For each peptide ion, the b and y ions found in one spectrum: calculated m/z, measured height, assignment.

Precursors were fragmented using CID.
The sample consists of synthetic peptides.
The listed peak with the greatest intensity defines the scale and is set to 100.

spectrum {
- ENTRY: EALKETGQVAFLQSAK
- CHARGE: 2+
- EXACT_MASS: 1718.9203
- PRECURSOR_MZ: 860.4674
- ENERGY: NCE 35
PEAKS
305.182:13 y3
314.171:5 b3
429.222:1 b8++
432.253:1 y8++
433.241:11 y4
442.266:7 b4
478.756:1 b9++
496.282:1 y9++
514.275:1 b10++
524.793:1 y10++
546.325:25 y5
571.309:20 b5
575.317:1 y11++
587.809:2 b11++
644.351:4 b12++
672.356:14 b6
693.393:40 y6
703.886:42 y13++
708.380:1 b13++
729.378:7 b7
751.896:9 b14++
760.428:89 y14++
764.430:58 y7
787.415:6 b15++
795.946:20 y15++
863.499:13 y8
956.505:19 b9
991.557:17 y9
1027.542:15 b10
1048.579:57 y10
1149.626:100 y11
1174.610:14 b11
1278.669:89 y12
1287.694:12 b12
1406.764:9 y13
1415.753:11 b13
1502.785:3 b14
1519.848:1 y14
1573.822:4 b15
1590.885:1 y15
}

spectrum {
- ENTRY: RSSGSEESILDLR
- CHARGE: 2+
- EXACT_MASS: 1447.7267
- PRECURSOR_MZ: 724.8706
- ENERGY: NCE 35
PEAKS
244.140:1 b2
288.203:61 y2
331.172:1 b3
388.194:1 b4
403.230:1 y3
410.675:1 b8++
423.240:1 y7++
467.217:1 b9++
475.226:1 b5
487.761:1 y8++
516.314:1 y4
523.759:1 b10++
531.277:1 y9++
559.788:1 y10++
581.273:1 b11++
603.304:1 y11++
604.269:6 b6
629.398:1 y5
637.815:1 b12++
646.820:1 y12++
716.430:30 y6
733.311:3 b7
820.343:1 b8
845.473:4 y7
933.427:2 b9
974.515:1 y8
1046.511:3 b10
1061.547:1 y9
1118.569:1 y10
1161.538:100 b11
1205.601:1 y11
1274.622:3 b12
1292.633:3 y12
}

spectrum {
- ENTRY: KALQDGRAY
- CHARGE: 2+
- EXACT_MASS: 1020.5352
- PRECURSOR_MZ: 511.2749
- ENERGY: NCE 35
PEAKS
182.081:6 y1
200.139:7 b2
253.118:2 y2
291.138:1 y5++
307.169:1 b6++
313.223:10 b3
355.167:2 y6++
385.219:14 b7++
409.219:2 y3
411.709:8 y7++
420.738:16 b8++
441.282:2 b4
447.227:1 y8++
466.241:94 y4
556.309:46 b5
581.268:52 y5
613.330:1 b6
709.326:53 y6
769.432:1 b7
822.410:84 y7
840.469:1 b8
893.448:100 y8
}

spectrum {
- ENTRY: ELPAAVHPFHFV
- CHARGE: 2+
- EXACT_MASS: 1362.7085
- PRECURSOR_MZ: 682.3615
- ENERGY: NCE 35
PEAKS
243.134:1 b2
265.155:2 y2
340.187:1 b3
359.698:1 b7++
392.200:1 y6++
402.214:3 y3
408.224:1 b8++
411.224:1 b4
477.253:3 y8++
482.261:3 b5
512.772:2 y9++
549.282:2 y4
550.288:6 b10++
561.298:100 y10++
581.329:7 b6
617.840:7 y11++
623.822:18 b11++
646.335:58 y5
718.388:38 b7
783.394:14 y6
815.441:1 b8
882.462:7 y7
953.499:5 y8
962.509:1 b9
1024.536:3 y9
1099.568:3 b10
1121.589:9 y10
1234.673:1 y11
1246.637:1 b11
}

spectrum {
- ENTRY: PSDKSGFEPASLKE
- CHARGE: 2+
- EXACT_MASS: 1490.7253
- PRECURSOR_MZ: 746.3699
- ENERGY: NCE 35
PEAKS
276.155:16 y2
300.119:15 b3
360.172:1 b7++
387.206:1 y7++
389.239:8 y3
428.214:25 b4
473.219:2 b9++
476.271:14 y4
489.251:1 y9++
508.738:5 b10++
515.246:11 b5
532.767:1 y10++
547.309:4 y5
552.254:7 b11++
572.267:6 b6
596.814:17 y11++
608.796:10 b12++
644.361:100 y6
654.328:23 y12++
672.843:85 b13++
697.844:27 y13++
719.336:20 b7
773.404:13 y7
848.378:98 b8
920.472:11 y8
945.431:3 b9
977.494:39 y9
1016.468:19 b10
1064.526:69 y10
1103.500:20 b11
1192.621:13 y11
1216.584:64 b12
1307.648:4 y12
1344.679:1 b13
1394.680:2 y13
}

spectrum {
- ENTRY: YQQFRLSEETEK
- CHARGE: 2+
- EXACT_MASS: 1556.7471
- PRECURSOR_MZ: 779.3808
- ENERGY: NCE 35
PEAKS
276.155:11 y2
292.129:36 b2
377.203:28 y3
418.206:1 y7++
420.188:6 b3
462.240:1 b7++
506.246:35 y4
526.762:2 b8++
567.256:4 b4
569.791:1 y9++
591.283:8 b9++
633.820:19 y10++
635.288:12 y5
641.807:7 b10++
697.849:18 y11++
706.328:7 b11++
722.320:19 y6
723.357:32 b5
835.404:20 y7
836.441:23 b6
923.473:23 b7
991.505:20 y8
1052.516:100 b8
1138.574:21 y9
1181.559:90 b9
1266.632:26 y10
1282.606:33 b10
1394.691:7 y11
1411.649:75 b11
}

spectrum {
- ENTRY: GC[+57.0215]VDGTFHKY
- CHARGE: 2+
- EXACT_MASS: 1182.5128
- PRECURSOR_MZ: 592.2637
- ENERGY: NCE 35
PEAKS
182.081:6 y1
218.059:100 b2
310.176:88 y2
317.128:35 b3
348.179:1 y5++
376.690:10 y6++
432.155:48 b4
434.203:3 y7++
437.679:3 b8++
447.235:46 y3
483.738:80 y8++
489.176:8 b5
501.727:55 b9++
563.753:33 y9++
594.303:1 y4
}

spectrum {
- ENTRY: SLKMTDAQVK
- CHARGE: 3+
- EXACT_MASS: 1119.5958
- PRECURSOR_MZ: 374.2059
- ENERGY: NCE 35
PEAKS
147.113:4 y1
165.113:1 b3++
187.624:1 y3++
201.123:18 b2
223.142:4 y4++
230.633:2 b4++
246.181:5 y2
280.656:8 y5++
281.157:8 b5++
331.179:4 y6++
338.670:21 b6++
374.189:1 b7++
374.240:1 y3
396.700:1 y7++
445.277:24 y4
460.747:100 y8++
487.752:23 b9++
517.289:11 y9++
560.304:15 y5
561.307:8 b5
661.352:4 y6
676.333:4 b6
747.371:1 b7
792.392:2 y7
875.429:1 b8
920.487:1 y8
}

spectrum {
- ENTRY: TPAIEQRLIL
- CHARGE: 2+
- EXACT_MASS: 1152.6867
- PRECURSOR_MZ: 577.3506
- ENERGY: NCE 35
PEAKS
199.108:4 b2
245.186:4 y2
270.145:10 b3
358.270:1 y3
383.229:8 b4
386.240:1 y6++
398.719:14 b7++
442.782:1 y7++
455.261:62 b8++
478.300:1 y8++
511.803:100 b9++
512.271:100 b5
514.371:5 y4
526.827:17 y9++
640.330:3 b6
642.430:11 y5
771.472:29 y6
796.431:4 b7
884.556:9 y7
909.515:23 b8
955.594:8 y8
1022.599:3 b9
1052.646:1 y9
}

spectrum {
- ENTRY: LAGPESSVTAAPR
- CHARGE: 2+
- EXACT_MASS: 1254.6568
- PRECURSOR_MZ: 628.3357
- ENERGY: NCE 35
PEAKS
185.128:2 b2
242.150:2 b3
272.172:33 y2
339.203:1 b4
343.209:38 y3
351.201:1 y7++
394.717:1 y8++
414.246:20 y4
459.238:1 y9++
468.245:7 b5
507.764:64 y10++
515.294:51 y5
536.275:100 y11++
555.277:6 b6
571.794:22 y12++
614.362:25 y6
642.309:3 b7
701.394:33 y7
741.378:8 b8
788.426:31 y8
842.425:5 b9
913.463:14 b10
917.469:5 y9
984.500:18 b11
1014.521:8 y10
1071.543:21 y11
1081.552:1 b12
1142.580:1 y12
}

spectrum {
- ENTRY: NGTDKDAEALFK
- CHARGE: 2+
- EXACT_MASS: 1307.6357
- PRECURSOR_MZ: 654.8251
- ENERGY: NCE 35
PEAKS
273.119:6 b3
294.181:61 y2
316.138:1 b6++
388.146:16 b4
397.208:2 y7++
407.265:19 y3
416.178:5 b8++
451.696:11 b9++
461.256:19 y8++
478.302:78 y4
508.238:9 b10++
516.241:10 b5
518.769:15 y9++
569.293:59 y10++
581.772:6 b11++
597.804:91 y11++
607.345:18 y5
631.268:38 b6
678.382:65 y6
702.305:9 b7
793.409:100 y7
831.348:47 b8
902.385:40 b9
921.504:53 y8
1015.469:82 b10
1036.531:56 y9
1137.579:9 y10
1162.537:43 b11
1194.600:2 y11
}